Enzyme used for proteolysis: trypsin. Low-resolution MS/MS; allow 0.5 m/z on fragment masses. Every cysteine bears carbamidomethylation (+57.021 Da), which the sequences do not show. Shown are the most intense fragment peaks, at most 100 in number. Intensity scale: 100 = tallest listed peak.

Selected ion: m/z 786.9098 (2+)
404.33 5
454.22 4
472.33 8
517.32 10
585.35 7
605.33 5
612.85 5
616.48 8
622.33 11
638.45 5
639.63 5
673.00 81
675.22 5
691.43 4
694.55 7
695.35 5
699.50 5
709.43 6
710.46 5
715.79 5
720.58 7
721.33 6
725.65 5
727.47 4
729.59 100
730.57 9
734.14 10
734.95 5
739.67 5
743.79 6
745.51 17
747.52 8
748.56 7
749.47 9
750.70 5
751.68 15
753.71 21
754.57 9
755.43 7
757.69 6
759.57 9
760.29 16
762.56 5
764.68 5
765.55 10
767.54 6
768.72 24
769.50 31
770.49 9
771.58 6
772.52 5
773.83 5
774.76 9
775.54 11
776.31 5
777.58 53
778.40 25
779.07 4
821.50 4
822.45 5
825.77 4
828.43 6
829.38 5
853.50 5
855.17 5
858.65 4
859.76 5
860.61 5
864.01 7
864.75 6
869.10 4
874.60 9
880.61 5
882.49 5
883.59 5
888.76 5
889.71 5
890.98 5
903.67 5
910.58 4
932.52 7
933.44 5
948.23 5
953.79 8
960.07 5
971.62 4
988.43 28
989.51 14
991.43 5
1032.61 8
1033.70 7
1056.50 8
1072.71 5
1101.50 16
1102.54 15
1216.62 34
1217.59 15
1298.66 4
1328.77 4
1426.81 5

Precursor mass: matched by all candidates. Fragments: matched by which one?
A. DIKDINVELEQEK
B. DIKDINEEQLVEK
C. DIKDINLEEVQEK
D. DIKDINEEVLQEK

Option D. The b and y ion matches total 12 for A, 13 for B, 11 for C and 16 for D.

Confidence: 0.99
Marked peaks: 729.59 y12++, 673.00 y11++, 777.58 precursor-H2O++, 1216.62 y10, 988.43 y8, 745.51 y6, 1101.50 y9, 1217.59 y10 13C, 989.51 y8 13C, 517.32 y4, 874.60 y7, 1056.50 b9, 472.33 b4, 616.48 y5, 585.35 b5, 828.43 b7, 1426.81 b12, 404.33 y3, 699.50 b6, 454.22 b4-H2O, 727.47 y6-H2O